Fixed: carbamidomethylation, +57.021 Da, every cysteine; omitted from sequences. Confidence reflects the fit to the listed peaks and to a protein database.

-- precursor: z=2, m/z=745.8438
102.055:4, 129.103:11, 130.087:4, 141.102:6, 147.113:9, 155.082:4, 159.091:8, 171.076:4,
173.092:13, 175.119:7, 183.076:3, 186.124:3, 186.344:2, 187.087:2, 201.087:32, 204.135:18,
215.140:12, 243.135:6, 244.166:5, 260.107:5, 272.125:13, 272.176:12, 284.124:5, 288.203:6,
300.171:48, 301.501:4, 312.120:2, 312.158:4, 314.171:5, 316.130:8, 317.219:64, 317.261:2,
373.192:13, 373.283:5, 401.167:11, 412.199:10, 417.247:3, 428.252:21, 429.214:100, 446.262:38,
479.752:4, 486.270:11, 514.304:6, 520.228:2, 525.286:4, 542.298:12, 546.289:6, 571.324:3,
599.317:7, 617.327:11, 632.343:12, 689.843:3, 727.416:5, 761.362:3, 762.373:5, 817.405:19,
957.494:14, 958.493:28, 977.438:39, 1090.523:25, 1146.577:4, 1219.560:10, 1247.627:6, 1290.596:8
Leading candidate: AEAELCAEAEEIR
Assignment confidence: 99%
Other candidates: none found
Modified residues: only the fixed ones
Molecular formula: C60H99N17O25S
Calculated mass: 1489.6719 Da
Intensity explained: 28%
Bonds covered: 10 of 12
Protein match: Myosin-9 (MYH9, P14105)
Location: 891-903
Termini: one end was not made by the enzyme
Identified fragments: y1 = 175.119; y2 = 288.203; y3 = 417.247; y4 = 546.289; y5 = 617.327; y7 = 817.405; y8 = 977.438; y9 = 1090.523; y10 = 1219.560; y11 = 1290.596; b2 = 201.087; b3 = 272.125; b4 = 401.167; y5-H2O = 599.317; b2-H2O = 183.076; a2 = 173.092; AEL internal = 314.171; imm. E = 102.055

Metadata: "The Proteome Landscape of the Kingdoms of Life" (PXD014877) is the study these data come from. Conditions of this sample: organism: Gallus gallus; fraction: high-pH fraction 7. The peptides come from proteins digested with trypsin. Data were collected with HCD fragmentation on Q Exactive.